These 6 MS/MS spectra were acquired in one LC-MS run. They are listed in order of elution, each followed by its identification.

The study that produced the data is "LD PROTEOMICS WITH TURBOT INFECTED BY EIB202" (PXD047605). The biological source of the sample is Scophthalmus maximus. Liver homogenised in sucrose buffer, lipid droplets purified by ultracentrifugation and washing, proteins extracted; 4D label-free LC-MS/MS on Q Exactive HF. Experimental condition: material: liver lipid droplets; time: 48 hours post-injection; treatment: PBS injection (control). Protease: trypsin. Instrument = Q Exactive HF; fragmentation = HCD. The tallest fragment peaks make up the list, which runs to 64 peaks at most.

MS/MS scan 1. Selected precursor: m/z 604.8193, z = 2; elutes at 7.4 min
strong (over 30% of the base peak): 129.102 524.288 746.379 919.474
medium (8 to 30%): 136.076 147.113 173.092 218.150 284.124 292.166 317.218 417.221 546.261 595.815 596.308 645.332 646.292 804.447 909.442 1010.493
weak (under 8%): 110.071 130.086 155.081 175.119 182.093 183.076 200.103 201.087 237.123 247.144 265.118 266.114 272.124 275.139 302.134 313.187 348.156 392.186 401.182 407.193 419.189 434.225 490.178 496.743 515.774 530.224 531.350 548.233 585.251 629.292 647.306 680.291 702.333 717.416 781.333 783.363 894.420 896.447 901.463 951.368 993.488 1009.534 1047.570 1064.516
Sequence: QAIIHPDTGEK
How sure: 0.90
Bond coverage: 5 of 10
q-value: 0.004
Neutral mass: 1207.624 Da
Explained peaks: 129.102 y1-H2O+, 596.308 precursor-NH3++, 147.113 y1+, 595.815 precursor-H2O++, 783.363 y7+, 130.086 y1-NH3+, 183.076 b2-NH3+, 110.071 imm(H), 896.447 y8+, 434.225 y4+, 313.187 b3+, 200.103 b2+, 1009.534 y9+, 392.186 y7++, 182.093 b2-H2O+
Looks chimeric with: YKDSADTIVAK [z=2] - 218.150 y2+, 292.166 b2+, 317.218 y3+, 407.193 b3+, 531.350 y5+, 680.291 b6+, 717.416 y7+, 781.333 b7+, 804.447 y8+, 894.420 b8+, 919.474 y9+, 993.488 b9+, 1047.570 y10+

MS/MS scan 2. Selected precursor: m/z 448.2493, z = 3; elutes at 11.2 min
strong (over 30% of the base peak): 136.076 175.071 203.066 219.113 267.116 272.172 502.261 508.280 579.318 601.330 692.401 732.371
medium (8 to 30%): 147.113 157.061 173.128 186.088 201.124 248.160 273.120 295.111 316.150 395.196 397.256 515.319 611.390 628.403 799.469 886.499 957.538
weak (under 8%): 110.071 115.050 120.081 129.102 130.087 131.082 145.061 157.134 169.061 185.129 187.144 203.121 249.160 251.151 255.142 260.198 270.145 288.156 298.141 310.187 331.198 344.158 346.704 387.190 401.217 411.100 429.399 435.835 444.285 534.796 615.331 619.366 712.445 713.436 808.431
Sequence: LSGQASSTTLHIK
How sure: 0.90
Bond coverage: 10 of 12
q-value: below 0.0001
Neutral mass: 1341.726 Da
Explained peaks: 886.499 y8+, 201.124 b2+, 957.538 y9+, 173.128 a2+, 799.469 y7+, 147.113 y1+, 611.390 y5+, 397.256 y3+, 129.102 y1-H2O+, 712.445 y6+, 110.071 imm(H), 534.796 y10-NH3++, 130.087 y1-NH3+, 260.198 y2+, 615.331 y12++
Looks chimeric with: SDIALM[+15.9949]TK [z=2] - 203.066 b2+, 248.160 y2+, 316.150 b3+, 387.190 b4+, 395.196 y3+, 508.280 y4+, 579.318 y5+, 692.401 y6+

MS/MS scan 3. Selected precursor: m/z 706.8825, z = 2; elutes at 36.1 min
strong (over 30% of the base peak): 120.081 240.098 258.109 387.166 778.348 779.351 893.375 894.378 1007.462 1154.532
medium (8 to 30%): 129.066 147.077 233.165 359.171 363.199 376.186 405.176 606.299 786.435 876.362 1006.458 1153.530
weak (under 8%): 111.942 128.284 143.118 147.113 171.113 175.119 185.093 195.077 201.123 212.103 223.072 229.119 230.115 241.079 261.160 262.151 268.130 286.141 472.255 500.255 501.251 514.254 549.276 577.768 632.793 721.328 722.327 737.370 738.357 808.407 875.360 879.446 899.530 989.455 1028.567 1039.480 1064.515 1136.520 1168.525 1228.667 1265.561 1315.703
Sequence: PSTVELPTAQELK
How sure: 0.90
Bond coverage: 7 of 12
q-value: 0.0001
Neutral mass: 1411.750 Da
Explained peaks: 786.435 y7+, 1028.567 y9+, 899.530 y8+, 147.113 y1+, 268.130 b3-H2O+, 1228.667 y11+, 286.141 b3+, 514.254 b5+, 185.093 b2+, 1315.703 y12+
Looks chimeric with: EQFLDGDGWTSR [z=2] - 175.119 y1+, 258.109 b2+, 262.151 y2+, 363.199 y3+, 405.176 b3+, 549.276 y4+, 606.299 y5+, 721.328 y6+, 778.348 y7+, 893.375 y8+, 1006.458 y9+, 1153.530 y10+

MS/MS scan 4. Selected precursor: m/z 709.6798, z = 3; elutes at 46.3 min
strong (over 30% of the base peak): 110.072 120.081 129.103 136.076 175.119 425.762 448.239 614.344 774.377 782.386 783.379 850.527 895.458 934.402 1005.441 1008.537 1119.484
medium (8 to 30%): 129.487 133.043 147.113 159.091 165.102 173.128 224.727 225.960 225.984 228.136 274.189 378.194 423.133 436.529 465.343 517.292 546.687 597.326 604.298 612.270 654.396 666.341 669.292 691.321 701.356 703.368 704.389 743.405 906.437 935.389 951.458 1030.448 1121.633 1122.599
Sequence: ERPNDGILLNAC[+57.0215]C[+57.0215]PGWVR
How sure: 0.99
Bond coverage: 12 of 17
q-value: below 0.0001
Neutral mass: 2126.018 Da
Explained peaks: 782.386 b7+, 614.344 y5+, 895.458 b8+, 934.402 y7+, 1119.484 y9+, 774.377 y6+, 1005.441 y8+, 448.239 b8++, 175.119 y1+, 1008.537 b9+, 612.270 b5+, 669.292 b6+, 1122.599 b10+, 274.189 y2+, 133.043 imm(C(cam)), 597.326 b11++, 228.136 internal LN, 517.292 y4+, 159.091 imm(W)

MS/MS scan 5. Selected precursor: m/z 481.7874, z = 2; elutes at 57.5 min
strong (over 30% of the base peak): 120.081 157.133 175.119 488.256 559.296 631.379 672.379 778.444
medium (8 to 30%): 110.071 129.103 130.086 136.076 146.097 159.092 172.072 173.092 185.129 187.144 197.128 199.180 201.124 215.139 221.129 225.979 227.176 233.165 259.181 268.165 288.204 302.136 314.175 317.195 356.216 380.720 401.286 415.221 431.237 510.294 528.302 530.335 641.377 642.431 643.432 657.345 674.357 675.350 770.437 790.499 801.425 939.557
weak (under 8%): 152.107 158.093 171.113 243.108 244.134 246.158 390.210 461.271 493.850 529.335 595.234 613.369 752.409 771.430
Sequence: ALFTELLR
How sure: 0.99
Bond coverage: 6 of 7
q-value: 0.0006
Neutral mass: 961.560 Da
Explained peaks: 778.444 y6+, 120.081 imm(F), 157.133 a2+, 631.379 y5+, 175.119 y1+, 185.129 b2+, 530.335 y4+, 199.180 internal LL-CO, 401.286 y3+, 227.176 internal LL, 288.204 y2+, 380.720 y6-H2O++, 356.216 internal ELL, 770.437 b7-H2O+, 158.093 y1-NH3+, 613.369 y5-H2O+

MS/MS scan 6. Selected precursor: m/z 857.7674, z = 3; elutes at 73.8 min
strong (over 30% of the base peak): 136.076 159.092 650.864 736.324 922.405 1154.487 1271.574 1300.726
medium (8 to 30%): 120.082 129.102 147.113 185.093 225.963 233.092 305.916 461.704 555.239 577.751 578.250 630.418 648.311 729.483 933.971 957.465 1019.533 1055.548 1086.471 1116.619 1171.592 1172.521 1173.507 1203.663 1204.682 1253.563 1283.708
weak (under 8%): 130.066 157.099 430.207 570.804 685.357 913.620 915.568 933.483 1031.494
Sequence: KGDGSYGAWYSVPSSNWVTALVVK
How sure: 0.90
Bond coverage: 10 of 23
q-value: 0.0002
Neutral mass: 2570.280 Da
Explained peaks: 1300.726 y12+, 650.864 y12++, 136.076 imm(Y), 922.405 b9+, 1154.487 b11-H2O+, 736.324 b8+, 159.092 imm(W), 1271.574 b12+, 1172.521 b11+, 729.483 y7+, 578.250 b11-NH3++, 630.418 y6+, 1055.548 y19-NH3++, 1253.563 b12-H2O+, 1203.663 y11+, 185.093 internal PS, 147.113 y1+, 129.102 y1-H2O+, 1283.708 y12-NH3+, 577.751 b11-H2O++, 461.704 b9++, 1116.619 y10+, 915.568 y8+, 157.099 internal PS-CO